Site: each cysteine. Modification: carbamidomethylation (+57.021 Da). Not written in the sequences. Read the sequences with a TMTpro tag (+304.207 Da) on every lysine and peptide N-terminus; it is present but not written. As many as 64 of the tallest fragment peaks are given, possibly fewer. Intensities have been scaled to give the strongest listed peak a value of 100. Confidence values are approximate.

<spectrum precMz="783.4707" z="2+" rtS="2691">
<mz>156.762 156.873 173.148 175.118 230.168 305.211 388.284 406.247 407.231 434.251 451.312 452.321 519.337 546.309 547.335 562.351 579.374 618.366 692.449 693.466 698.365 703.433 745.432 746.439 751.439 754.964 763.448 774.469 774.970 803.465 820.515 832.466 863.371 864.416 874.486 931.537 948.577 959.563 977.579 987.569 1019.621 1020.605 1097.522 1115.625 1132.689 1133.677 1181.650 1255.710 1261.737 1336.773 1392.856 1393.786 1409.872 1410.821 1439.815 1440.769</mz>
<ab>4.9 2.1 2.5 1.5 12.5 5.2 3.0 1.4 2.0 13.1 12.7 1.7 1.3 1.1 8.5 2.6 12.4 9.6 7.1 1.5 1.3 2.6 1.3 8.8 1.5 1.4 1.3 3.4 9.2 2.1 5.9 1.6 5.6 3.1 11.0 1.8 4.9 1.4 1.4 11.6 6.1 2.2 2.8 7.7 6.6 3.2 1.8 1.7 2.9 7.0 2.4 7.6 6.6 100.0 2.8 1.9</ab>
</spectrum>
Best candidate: ELAQQIQK (almost certain, 99%)
PTMs: only the fixed ones; Matched intensity: 43%; Backbone bonds with an ion: 7 of 7; Neutral mass: 1564.927 Da; Residues whose order the peaks leave open: none
Explained peaks: 305.21 tag ion, 434.25 b1, 451.31 y1, 519.34 a2, 547.34 b2, 562.35 y2-NH3, 579.37 y2, 618.37 b3, 692.45 y3, 746.44 b4, 774.47 parent-H2O(2+), 774.97 parent-NH3(2+), 820.52 y4, 874.49 b5, 931.54 y5-NH3, 948.58 y5, 987.57 b6, 1019.62 y6, 1115.63 b7, 1132.69 y7

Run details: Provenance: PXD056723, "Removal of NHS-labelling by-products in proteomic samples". Organisms in this study: Homo sapiens and Bos taurus. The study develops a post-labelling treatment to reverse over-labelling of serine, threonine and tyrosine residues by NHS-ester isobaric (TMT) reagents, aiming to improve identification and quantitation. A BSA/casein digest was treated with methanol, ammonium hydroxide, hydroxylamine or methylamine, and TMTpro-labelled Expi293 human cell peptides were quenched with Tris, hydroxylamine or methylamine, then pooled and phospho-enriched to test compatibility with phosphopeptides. Sample details: strain: Expi293; material: cell line tryptic peptides; treatment: Tris quench. The digesting enzyme was trypsin. The instrument in this experiment was Orbitrap Ascend; ions were fragmented by HCD.